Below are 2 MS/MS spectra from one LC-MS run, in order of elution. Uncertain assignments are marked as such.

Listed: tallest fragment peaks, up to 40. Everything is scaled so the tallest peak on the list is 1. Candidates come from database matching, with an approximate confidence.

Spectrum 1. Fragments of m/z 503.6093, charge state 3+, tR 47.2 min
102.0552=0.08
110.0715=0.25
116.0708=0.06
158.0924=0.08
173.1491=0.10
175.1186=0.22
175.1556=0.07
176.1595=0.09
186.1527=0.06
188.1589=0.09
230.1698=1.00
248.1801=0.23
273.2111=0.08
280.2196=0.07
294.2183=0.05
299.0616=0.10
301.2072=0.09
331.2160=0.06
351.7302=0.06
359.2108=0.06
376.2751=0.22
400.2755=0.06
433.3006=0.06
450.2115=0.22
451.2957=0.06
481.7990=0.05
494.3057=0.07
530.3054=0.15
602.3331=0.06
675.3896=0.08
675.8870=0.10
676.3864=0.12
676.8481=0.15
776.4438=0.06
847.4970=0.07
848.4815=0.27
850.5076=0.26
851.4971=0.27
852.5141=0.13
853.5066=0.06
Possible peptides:
* [+229.1629]-K[+229.1629]VEEDGSMR (leaning, 65%)
Peak annotations:
102.0552=0.08 [immonium E]
110.0715=0.25 [?]
116.0708=0.06 [?]
158.0924=0.08 [y1-17]
173.1491=0.10 [?]
175.1186=0.22 [y1]
175.1556=0.07 [?]
176.1595=0.09 [?]
186.1527=0.06 [?]
188.1589=0.09 [?]
230.1698=1.00 [intact tag]
248.1801=0.23 [?]
273.2111=0.08 [?]
280.2196=0.07 [?]
294.2183=0.05 [b1^2]
299.0616=0.10 [?]
301.2072=0.09 [?]
331.2160=0.06 [?]
351.7302=0.06 [?]
359.2108=0.06 [?]
376.2751=0.22 [?]
400.2755=0.06 [?]
433.3006=0.06 [?]
450.2115=0.22 [y4]
451.2957=0.06 [?]
481.7990=0.05 [?]
494.3057=0.07 [?]
530.3054=0.15 [b5^2]
602.3331=0.06 [b7^2]
675.3896=0.08 [?]
675.8870=0.10 [?]
676.3864=0.12 [?]
676.8481=0.15 [?]
776.4438=0.06 [?]
847.4970=0.07 [?]
848.4815=0.27 [?]
850.5076=0.26 [?]
851.4971=0.27 [?]
852.5141=0.13 [?]
853.5066=0.06 [?]

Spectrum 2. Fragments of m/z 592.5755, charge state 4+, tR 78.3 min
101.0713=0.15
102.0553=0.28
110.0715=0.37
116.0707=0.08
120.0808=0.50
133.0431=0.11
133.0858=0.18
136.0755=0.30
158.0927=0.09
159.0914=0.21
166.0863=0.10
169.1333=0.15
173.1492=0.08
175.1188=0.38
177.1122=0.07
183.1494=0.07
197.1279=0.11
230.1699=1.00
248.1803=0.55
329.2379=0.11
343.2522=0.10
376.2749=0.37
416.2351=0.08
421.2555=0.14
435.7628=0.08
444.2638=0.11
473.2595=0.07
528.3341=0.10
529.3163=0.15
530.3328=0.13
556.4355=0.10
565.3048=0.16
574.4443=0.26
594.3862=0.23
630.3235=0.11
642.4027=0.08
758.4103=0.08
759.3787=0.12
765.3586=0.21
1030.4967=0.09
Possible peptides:
* DTK[+229.1629]QK[+229.1629]WEAEEVYVQR (tentative, 60%)
Peak annotations:
101.0713=0.15 [immonium Q]
102.0553=0.28 [immonium E]
110.0715=0.37 [?]
116.0707=0.08 [?]
120.0808=0.50 [?]
133.0431=0.11 [?]
133.0858=0.18 [?]
136.0755=0.30 [immonium Y]
158.0927=0.09 [y1-17]
159.0914=0.21 [immonium W]
166.0863=0.10 [?]
169.1333=0.15 [?]
173.1492=0.08 [?]
175.1188=0.38 [y1]
177.1122=0.07 [?]
183.1494=0.07 [?]
197.1279=0.11 [?]
230.1699=1.00 [intact tag]
248.1803=0.55 [?]
329.2379=0.11 [?]
343.2522=0.10 [?]
376.2749=0.37 [?]
416.2351=0.08 [?]
421.2555=0.14 [?]
435.7628=0.08 [?]
444.2638=0.11 [?]
473.2595=0.07 [?]
528.3341=0.10 [?]
529.3163=0.15 [?]
530.3328=0.13 [b5^2]
556.4355=0.10 [?]
565.3048=0.16 [y4]
574.4443=0.26 [?]
594.3862=0.23 [?]
630.3235=0.11 [?]
642.4027=0.08 [?]
758.4103=0.08 [?]
759.3787=0.12 [?]
765.3586=0.21 [?]
1030.4967=0.09 [?]

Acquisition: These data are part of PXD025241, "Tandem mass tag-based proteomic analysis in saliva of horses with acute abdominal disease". Sample origin: Equus caballus. Conditions of this sample: material: saliva; mixed conditions: acute abdominal disease and healthy horses with pooled internal standard. Digestion protease: trypsin. Acquired on Q Exactive Plus.